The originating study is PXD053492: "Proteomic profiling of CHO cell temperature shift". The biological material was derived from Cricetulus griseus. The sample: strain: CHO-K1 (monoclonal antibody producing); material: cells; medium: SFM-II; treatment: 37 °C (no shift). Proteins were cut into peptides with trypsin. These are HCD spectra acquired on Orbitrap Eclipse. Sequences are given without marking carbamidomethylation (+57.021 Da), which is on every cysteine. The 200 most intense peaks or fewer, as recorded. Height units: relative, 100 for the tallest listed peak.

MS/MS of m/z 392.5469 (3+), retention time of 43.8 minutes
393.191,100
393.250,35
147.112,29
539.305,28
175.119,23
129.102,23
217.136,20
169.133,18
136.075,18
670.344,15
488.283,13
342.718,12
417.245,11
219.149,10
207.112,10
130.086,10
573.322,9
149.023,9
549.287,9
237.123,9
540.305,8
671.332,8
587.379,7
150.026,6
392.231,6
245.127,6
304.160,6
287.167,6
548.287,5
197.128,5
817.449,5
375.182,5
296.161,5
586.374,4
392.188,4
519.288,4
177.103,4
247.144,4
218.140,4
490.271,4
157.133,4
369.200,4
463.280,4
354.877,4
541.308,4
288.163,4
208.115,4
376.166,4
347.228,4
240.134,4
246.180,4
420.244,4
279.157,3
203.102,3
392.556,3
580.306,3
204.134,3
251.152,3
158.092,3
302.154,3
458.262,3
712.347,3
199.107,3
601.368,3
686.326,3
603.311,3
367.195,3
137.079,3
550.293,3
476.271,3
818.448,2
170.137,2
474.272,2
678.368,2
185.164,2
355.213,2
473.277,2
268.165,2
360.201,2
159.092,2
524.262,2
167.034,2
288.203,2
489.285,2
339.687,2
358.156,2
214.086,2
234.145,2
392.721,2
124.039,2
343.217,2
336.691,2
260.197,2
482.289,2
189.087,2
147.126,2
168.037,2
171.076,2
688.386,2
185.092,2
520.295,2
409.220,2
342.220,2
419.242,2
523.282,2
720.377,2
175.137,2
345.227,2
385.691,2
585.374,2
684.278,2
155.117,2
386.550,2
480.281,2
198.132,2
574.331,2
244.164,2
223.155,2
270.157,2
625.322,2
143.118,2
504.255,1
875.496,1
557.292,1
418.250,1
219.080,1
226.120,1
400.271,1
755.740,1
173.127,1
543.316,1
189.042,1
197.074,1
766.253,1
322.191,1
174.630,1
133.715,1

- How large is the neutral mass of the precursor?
  Neutral mass: 1174.619 Da; formula: (m/z − 1.00728) × 3.

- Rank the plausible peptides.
  TEKPFPESLK 0.99

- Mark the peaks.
    147.112 y1
  260.197 y2
  347.228 y3
  476.271 y4
  573.322 y5
  287.167 y5++
  817.449 y7
  409.220 y7++
  473.277 y8++
  603.311 b5
  302.154 b5++
  129.102 y1-H2O
  130.086 y1-NH3
  458.262 y4-H2O
  203.102 a2
  386.550 precursor-H2O+++
  574.331 y5 iso1
  818.448 y7 iso1